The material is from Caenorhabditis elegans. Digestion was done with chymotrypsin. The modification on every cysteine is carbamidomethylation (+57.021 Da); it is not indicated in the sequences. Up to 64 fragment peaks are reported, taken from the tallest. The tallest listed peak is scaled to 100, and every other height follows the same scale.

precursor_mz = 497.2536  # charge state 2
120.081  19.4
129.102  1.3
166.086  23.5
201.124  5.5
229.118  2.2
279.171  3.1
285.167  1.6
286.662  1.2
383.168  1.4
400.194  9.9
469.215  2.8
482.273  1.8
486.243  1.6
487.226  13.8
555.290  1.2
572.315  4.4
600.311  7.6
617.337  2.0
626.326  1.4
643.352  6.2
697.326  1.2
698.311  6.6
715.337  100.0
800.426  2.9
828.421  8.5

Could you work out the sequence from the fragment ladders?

For precursor m/z 497.2536 and charge 2+: neutral mass 992.493 Da.

From the N-terminus, the b series, with one proton (1.007) as its origin:
b2 285.167: +284.160 = a gap that could be Q + R
b3 400.194: +115.027 = D
b4 487.226: +87.032 = S
b5 600.311: +113.085 = L/I
b6 715.337: +115.026 = D
b7 828.421: +113.084 = L/I
From the last b ion to the whole peptide (MH+, less water): 147.07 = F

These steps get as far as <284.160>DSLDLF, leaving the gaps open. I and L are not distinguished.

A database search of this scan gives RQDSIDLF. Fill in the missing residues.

Gap 284.160 -> RQ (284.160)
The peptide's calculated mass is 992.493 Da.

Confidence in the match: high
Matched peaks: {"Imm-F": 120.08, "y_1": 166.09, "internal-SI": 201.12, "internal-ID": 229.12, "y_2": 279.17, "b_2": 285.17, "b_3-NH3": 383.17, "b_3": 400.19, "b_4-H2O": 469.22, "b_4": 487.23, "a_5": 572.32, "b_5": 600.31, "b_6-H2O": 697.33, "b_6-NH3": 698.31, "b_6": 715.34, "a_7": 800.43, "b_7": 828.42}